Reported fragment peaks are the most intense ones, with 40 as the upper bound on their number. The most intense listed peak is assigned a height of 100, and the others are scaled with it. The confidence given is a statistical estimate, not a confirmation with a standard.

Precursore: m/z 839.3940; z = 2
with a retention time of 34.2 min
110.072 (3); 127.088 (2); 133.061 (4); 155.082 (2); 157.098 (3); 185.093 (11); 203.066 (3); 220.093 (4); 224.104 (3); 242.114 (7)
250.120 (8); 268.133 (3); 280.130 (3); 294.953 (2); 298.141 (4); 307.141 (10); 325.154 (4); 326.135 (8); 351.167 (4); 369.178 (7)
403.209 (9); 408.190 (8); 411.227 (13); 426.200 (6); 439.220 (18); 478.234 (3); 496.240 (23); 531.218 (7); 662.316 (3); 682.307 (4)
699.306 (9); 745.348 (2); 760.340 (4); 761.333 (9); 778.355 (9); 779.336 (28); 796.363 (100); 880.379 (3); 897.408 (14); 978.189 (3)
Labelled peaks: y8 (796.363), y8-17 (779.336), b5 (496.240), b4 (439.220), y9 (897.408), a4 (411.227), internal-PS (185.093), internal-PPAH (403.209), y8-18 (778.355), y7 (699.306), b3 (326.135), y5 (531.218), internal-GPS (242.114), a3 (298.141), y1 (133.061), y2 (220.093), internal-PS-28 (157.098), internal-GPS-18 (224.104), b7-18 (662.316), y2-17 (203.066), H immonium (110.072), y9-17 (880.379), b5-18 (478.234), internal-GP-28 (127.088), internal-GP (155.082)
Best hit: (pyro)-QDVLGPSTTPPAHSSSN [confident, 99%]
Molecular formula: C70H108N20O28; Calculated monoisotopic mass: 1676.7642 Da; Error: +5.5 ppm; Matched intensity: 79%; Protein's organism: Homo sapiens; Measured neutral mass: 1676.773 Da; Order not fixed by the main ion series: Q1-V3, P6-T8, P11-A12, H13-S15

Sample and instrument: The sample analysed here came from Homo sapiens. Dissociation method: HCD.